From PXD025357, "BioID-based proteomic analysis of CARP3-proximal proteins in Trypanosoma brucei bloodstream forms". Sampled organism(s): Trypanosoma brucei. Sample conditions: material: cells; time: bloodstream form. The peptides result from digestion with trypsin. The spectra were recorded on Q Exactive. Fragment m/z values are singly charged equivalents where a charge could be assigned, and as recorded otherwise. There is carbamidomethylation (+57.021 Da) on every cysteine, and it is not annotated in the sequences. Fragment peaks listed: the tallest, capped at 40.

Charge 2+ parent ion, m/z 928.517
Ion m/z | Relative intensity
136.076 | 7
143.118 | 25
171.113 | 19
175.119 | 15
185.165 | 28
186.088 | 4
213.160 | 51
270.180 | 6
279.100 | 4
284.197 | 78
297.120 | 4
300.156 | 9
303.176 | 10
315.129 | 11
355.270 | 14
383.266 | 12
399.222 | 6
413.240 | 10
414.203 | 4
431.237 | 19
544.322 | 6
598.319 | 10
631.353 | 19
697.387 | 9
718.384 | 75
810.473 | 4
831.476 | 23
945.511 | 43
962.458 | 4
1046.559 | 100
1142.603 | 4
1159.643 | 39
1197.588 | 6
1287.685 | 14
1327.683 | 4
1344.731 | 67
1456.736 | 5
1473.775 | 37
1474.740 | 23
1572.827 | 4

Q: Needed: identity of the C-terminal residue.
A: R = arginine.

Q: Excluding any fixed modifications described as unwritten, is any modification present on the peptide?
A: No reportable modification.

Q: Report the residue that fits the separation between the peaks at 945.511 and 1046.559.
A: A gap of 101.048 fits threonine (T), residue mass 101.048.

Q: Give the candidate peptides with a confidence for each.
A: LVAVEGQLTNISSLQQR [high, 99%]

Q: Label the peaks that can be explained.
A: 1046.559 (y9); 284.197 (b3); 718.384 (y6); 1344.731 (y12); 213.160 (b2); 945.511 (y8); 1159.643 (y10); 1473.775 (y13); 185.165 (a2); 143.118 (VA-CO internal); 831.476 (y7); 171.113 (VA internal); 631.353 (y5); 431.237 (y3); 175.119 (y1); 355.270 (a4); 383.266 (b4); 315.129 (EGQ internal); 303.176 (y2); 697.387 (b7); 300.156 (AVE internal); 270.180 (VAV internal); 399.222 (VAVE internal); 544.322 (y4); 1456.736 (y13-NH3); 1572.827 (y14); 297.120 (EGQ-H2O internal); 186.088 (GQ internal); 810.473 (b8)

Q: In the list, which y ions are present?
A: y1, y2, y3, y4, y5, y6, y7, y8, y9, y10, y12, y13 and y14.

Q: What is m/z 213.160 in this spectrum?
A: Peak m/z 213.160 -> b2: the first 2 residues (LV), charge 1+.

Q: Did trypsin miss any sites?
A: Zero.

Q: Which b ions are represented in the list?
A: b2, b3, b4, b7 and b8.